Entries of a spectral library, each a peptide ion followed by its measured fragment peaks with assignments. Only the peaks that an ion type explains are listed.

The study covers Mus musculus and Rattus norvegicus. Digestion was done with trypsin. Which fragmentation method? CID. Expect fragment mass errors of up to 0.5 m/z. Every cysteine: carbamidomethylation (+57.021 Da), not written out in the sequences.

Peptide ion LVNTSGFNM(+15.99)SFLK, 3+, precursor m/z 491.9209
147.11  11 y1
185.07  22 a2
213.17  20 b2
260.14  16 y2
360.20  10 b7^2
378.18  75 y6^2
407.33  15 y3
428.06  12 b4
451.73  48 y7^2
494.24  12 y4
497.23  11 b5-H2O
515.30  14 b5
523.80  18 y9^2
525.41  11 b10-H2O^2
572.18  32 b6
574.56  10 y10^2
598.81  38 b11-H2O^2
607.68  18 b11^2
622.47  77 y11-H2O^2
631.24  100 y11^2
641.40  51 y5
664.33  26 b12^2
719.47  17 b7
755.39  76 y6
1214.59  16 b11
Confidence: 99%

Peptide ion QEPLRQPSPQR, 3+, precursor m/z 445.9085
240.05  7 b2-H2O
258.14  4 b2
292.59  3 y5^2
338.22  3 b3-NH3
354.41  17 y9-H2O^3
360.22  20 y9^3
400.24  16 y3
401.21  1 y3 M+1
539.87  100 y9^2
572.42  3 b10-H2O^2
584.33  8 y5
604.48  3 y10^2
Confidence: 99%

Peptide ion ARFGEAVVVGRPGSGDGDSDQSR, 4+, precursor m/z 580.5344
366.32  12 b7^2
390.32  4 y3
415.74  27 b8^2
465.32  12 b9^2
497.29  24 y15^3
530.38  33 y16^3
592.41  6 y5
632.34  16 b6
648.85  8 b13^2
686.88  13 b21^3 or y14-H2O^2
695.92  100 y14^2
731.48  36 b7
732.58  4 b7 M+1
736.46  17 y15-H2O^2
745.45  63 y15^2
785.90  14 y16-H2O^2
794.98  34 y16^2
830.49  29 b8
Confidence: 99%

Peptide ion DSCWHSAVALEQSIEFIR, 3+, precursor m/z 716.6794
435.36  39 y3
507.72  17 b9^2
564.38  100 y4
619.96  18 b11-H2O^2
628.77  60 b11^2
677.51  72 y5
678.48  22 y5 M+1
764.55  64 y6
793.10  30 b14^2
800.77  17 y14^2
857.52  67 b15^2
874.53  28 y7-H2O
892.59  45 y7
931.33  32 b16^2
943.51  33 b8
978.71  25 b17-H2O^2
987.65  84 b17^2
1014.49  39 b9
1015.47  17 b9 M+1
1021.63  30 y8
1127.55  24 b10
1256.63  16 b11
Confidence: 99%